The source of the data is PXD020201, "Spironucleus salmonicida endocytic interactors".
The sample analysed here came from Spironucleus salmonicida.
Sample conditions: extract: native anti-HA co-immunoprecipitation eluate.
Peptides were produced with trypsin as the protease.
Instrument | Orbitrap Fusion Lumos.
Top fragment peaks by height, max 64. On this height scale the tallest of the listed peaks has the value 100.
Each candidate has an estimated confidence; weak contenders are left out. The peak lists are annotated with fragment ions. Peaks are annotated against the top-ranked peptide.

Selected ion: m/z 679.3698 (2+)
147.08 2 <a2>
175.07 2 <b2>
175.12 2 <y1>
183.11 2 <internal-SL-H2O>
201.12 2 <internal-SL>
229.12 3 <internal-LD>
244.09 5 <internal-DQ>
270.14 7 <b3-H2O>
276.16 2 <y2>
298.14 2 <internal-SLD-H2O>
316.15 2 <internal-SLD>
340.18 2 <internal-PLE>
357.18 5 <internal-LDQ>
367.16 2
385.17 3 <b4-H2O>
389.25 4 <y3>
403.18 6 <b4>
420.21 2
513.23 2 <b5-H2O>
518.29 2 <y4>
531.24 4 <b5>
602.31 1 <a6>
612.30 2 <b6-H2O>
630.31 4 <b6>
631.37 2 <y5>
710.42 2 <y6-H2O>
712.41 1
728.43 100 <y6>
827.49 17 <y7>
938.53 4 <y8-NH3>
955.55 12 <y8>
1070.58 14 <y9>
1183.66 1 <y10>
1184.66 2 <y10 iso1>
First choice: SSLDQVPLELTR
Probability correct: 99%
PTMs: none
Theoretical neutral mass: 1356.7249 Da
Mass error: +0.1 ppm
Matched intensity: 98%
Bonds covered: 10 of 11
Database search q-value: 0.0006
Source protein: Outer dynein arm-docking complex subunit 4 (SS50377_18182, V6LDJ5)
Residues whose order the peaks leave open: none